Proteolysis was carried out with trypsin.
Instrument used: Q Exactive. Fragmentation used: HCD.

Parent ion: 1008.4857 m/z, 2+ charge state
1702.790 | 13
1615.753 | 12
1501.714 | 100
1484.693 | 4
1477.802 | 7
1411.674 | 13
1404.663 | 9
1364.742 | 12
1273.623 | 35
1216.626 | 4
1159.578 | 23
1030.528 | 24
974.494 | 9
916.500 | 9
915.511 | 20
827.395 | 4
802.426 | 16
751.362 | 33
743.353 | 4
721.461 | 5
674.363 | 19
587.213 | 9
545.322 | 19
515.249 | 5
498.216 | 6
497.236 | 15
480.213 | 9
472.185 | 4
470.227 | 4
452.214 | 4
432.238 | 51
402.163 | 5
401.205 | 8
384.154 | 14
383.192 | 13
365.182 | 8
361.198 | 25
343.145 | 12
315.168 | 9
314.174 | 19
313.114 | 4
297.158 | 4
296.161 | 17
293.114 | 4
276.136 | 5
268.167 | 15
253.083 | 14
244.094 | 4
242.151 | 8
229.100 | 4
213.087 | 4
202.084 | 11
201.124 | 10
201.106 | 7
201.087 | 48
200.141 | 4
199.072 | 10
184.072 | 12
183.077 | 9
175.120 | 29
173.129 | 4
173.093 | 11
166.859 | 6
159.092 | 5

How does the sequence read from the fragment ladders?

Precursor m/z = 1008.4857, charge = 2+, neutral mass = 2014.957 Da.

Starting from water plus a proton (19.018), the y series reads from the C-terminus:
y1 175.120: +156.102 = R
y2 361.198: +186.078 = W
y3 432.238: +71.040 = A
y4 545.322: +113.084 = L/I
y5 674.363: +129.041 = E
y6 802.426: +128.063 = Q
y7 915.511: +113.085 = L/I
y8 1030.528: +115.017 = D
y9 1159.578: +129.050 = E
y10 1273.623: +114.045 = N
y11 1404.663: +131.040 = M
y12 1501.714: +97.051 = P
y13 1615.753: +114.039 = N
y14 1702.790: +87.037 = S
Last y ion to MH+: 313.17 = an unresolved gap

b series, read from the N-terminus, starting from a proton (1.007):
b2 201.087: +200.080 = a gap (could be A + E, in either order)
b3 314.174: +113.087 = L/I
b4 401.205: +87.031 = S
b5 515.249: +114.044 = N

Combined: [200.080 Da]LSNPMNEDLQELAWR. These steps give only the mass of each gap. I and L are not distinguished.

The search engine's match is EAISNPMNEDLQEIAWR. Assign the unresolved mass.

200.080: EA, 200.080 by calculation
Peptide mass: 2014.942 Da (calculated).

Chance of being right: 99%
Peak identities:
159.09  W immonium
173.09  a2+
173.13  int(IS-CO)
175.12  y1+
183.08  b2-H2O+
184.07  int(SN-H2O)
201.09  b2+
201.11  int(PM-CO)
201.12  int(IS)
202.08  int(SN)
229.10  int(PM)
242.15  int(LQ)
244.09  int(NE)
296.16  b3-H2O+
297.16  int(ISN-H2O)
314.17  b3+
315.17  int(ISN)
343.15  int(NPM)
361.20  y2+
383.19  b4-H2O+
401.21  b4+
432.24  y3+
472.19  int(PMNE)
497.24  b5-H2O+
498.22  b5-NH3+
515.25  b5+
545.32  y4+
587.21  int(PMNED)
674.36  y5+
751.36  y12++
802.43  y6+
915.51  y7+
1030.53  y8+
1159.58  y9+
1273.62  y10+
1404.66  y11+
1484.69  y12-NH3+
1501.71  y12+
1615.75  y13+
1702.79  y14+